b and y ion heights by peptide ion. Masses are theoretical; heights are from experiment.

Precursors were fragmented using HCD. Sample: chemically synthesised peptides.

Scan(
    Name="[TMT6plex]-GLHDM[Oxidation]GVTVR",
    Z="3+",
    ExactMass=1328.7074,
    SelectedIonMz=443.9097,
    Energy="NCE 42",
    mass=[175.1190,269.1710,274.1874,287.1917,326.6844,375.2350,400.2021,400.2757,428.7129,474.3035,531.3250,537.3347,652.3616],
    h=[41,42,8,47,52,22,6,100,5,5,22,5,3],
    ann=["y1","b3 2+","y2","b1","b4 2+","y3","b5 2+","b2","b6 2+","y4","y5","b3","b4"]
)

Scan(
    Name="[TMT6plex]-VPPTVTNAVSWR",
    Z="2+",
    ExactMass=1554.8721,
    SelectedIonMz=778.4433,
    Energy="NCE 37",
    mass=[175.1190,329.2386,361.1983,426.2914,448.2303,547.2987,565.8013,614.3276,618.3358,624.3918,723.4603,732.3787,833.4265,932.4948,938.5508,1009.5880,1033.5425,1108.6564,1130.5953,1195.6884,1227.6481],
    h=[11,71,4,2,5,4,10,35,6,3,3,7,17,10,2,2,12,1,23,1,100],
    ann=["y1","b1","y2","b2","y3","y4","y10 2+","y11 2+","y5","b4","b5","y6","y7","y8","b7","b8","y9","b9","y10","b10","y11"]
)

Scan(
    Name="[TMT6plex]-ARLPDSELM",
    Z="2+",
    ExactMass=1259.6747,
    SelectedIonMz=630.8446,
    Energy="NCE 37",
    mass=[150.0583,263.1424,301.2073,334.2263,391.7397,435.2558,457.3084,499.7770,556.3191,570.3925,691.2967,782.4722,869.5042,960.4819,998.5468,1111.6309],
    h=[19,17,3,2,89,13,8,100,26,4,5,22,8,3,46,4],
    ann=["y1","y2","b1","b4 2+","b5 2+","b6 2+","b2","b7 2+","b8 2+","b3","y6","b5","b6","y8","b7","b8"]
)

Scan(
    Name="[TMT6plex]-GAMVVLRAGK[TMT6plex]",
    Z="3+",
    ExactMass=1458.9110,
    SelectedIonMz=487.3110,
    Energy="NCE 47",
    mass=[287.1917,330.7213,358.2288,376.2757,387.2634,433.2972,436.7976,478.7993,486.3318,489.2693,504.3343,514.3178,588.3377,660.4354,687.4061,773.5195,800.4902,971.6563],
    h=[12,2,51,12,2,27,2,3,1,100,38,3,74,3,26,2,6,1],
    ann=["b1","y4 2+","b2","y1","y5 2+","y2","y6 2+","b7 2+","y7 2+","b3","y3","b8 2+","b4","y4","b5","y5","b6","y7"]
)

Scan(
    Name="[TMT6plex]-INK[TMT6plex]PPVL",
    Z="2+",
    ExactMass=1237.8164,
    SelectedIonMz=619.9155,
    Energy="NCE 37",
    mass=[231.1703,328.2231,343.2543,425.2758,456.3076,457.2972,504.8340,554.3682,782.5338,814.5551,896.5767],
    h=[10,13,33,100,26,23,6,80,9,16,20],
    ann=["y2","y3","b1","y4","b4 2+","b2","b5 2+","b6 2+","y5","b3","y6"]
)

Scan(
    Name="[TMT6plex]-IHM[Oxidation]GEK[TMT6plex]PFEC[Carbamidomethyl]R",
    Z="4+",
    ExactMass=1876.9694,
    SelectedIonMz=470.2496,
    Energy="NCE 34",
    mass=[175.1190,240.6602,314.1779,335.1496,342.6887,343.2543,354.6603,390.8950,407.2100,423.2459,464.1922,466.8951,480.3132,512.5814,515.2830,533.2892,585.8389,597.8105,611.2606,626.3213,699.8390,708.3134,813.4127],
    h=[16,78,28,46,14,100,38,18,14,2,15,2,99,2,3,47,9,18,28,89,8,76,1],
    ann=["y1","b2 2+","b3 2+","y2","b4 2+","b1","y5 2+","b6 3+","b5 2+","b7 3+","y3","y9 3+","b2","y10 3+","b9 3+","y6 2+","b6 2+","y7 2+","y4","y8 2+","y9 2+","y5","b5"]
)

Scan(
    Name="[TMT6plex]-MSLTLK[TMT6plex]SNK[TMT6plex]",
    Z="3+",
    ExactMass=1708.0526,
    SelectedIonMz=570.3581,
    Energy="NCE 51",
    mass=[361.2107,376.2757,448.2427,490.3187,561.3268,577.3507,662.3745,775.4586],
    h=[82,45,100,22,62,49,68,16],
    ann=["b1","y1","b2","y2","b3","y3","b4","b5"]
)

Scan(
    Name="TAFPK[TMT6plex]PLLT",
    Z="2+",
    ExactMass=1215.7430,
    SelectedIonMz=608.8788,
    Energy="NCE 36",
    mass=[173.0921,233.1496,320.1605,443.2864,449.3022,522.8364,774.4711,800.5443,897.5970,984.6080,1044.6655],
    h=[87,15,10,29,15,4,27,23,100,4,13],
    ann=["b2","y2","b3","y4","y6 2+","y7 2+","b5","y5","y6","b7","y7"]
)

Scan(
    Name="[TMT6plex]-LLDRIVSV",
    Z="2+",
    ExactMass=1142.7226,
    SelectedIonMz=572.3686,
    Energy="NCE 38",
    mass=[118.0863,205.1183,304.1867,343.2543,364.2368,420.7789,470.3131,513.8291,571.3653,573.3719,688.3988,801.4828,939.6189],
    h=[12,67,5,44,100,23,58,45,93,93,12,38,5],
    ann=["y1","y2","y3","b1","b4 2+","b5 2+","b6 2+","b7 2+","b3","y5","y6","y7","b6"]
)

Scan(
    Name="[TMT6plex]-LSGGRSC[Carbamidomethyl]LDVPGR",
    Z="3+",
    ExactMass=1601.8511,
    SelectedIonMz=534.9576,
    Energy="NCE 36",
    mass=[165.1002,175.1190,232.1404,329.1932,343.2543,350.7188,394.2348,428.2616,430.2863,474.2502,487.3078,530.7922,543.2885,587.2933,588.3057,630.8093,637.8398,656.3726,686.3662,714.8770,816.4033,903.4353,947.4930,1175.6040],
    h=[1,24,2,24,6,7,3,68,5,4,4,3,16,2,100,9,17,8,2,10,4,7,2,2],
    ann=["y3 2+","y1","y2","y3","b1","b5 2+","b6 2+","y4","b2","b7 2+","b3","b8 2+","y5","y11 2+","b9 2+","y12 2+","b10 2+","y6","b11 2+","b12 2+","y7","y8","b7","b9"]
)

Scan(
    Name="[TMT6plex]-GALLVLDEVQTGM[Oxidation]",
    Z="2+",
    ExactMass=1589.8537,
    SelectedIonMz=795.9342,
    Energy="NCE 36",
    mass=[166.0532,223.0747,287.1917,324.1224,358.2288,452.1810,471.3128,584.3969,683.4653,796.5494,911.5764,1040.6189,1139.6874,1267.7460],
    h=[63,52,3,34,13,6,35,88,100,29,51,55,15,4],
    ann=["y1","y2","b1","y3","b2","y4","b3","b4","b5","b6","b7","b8","b9","b10"]
)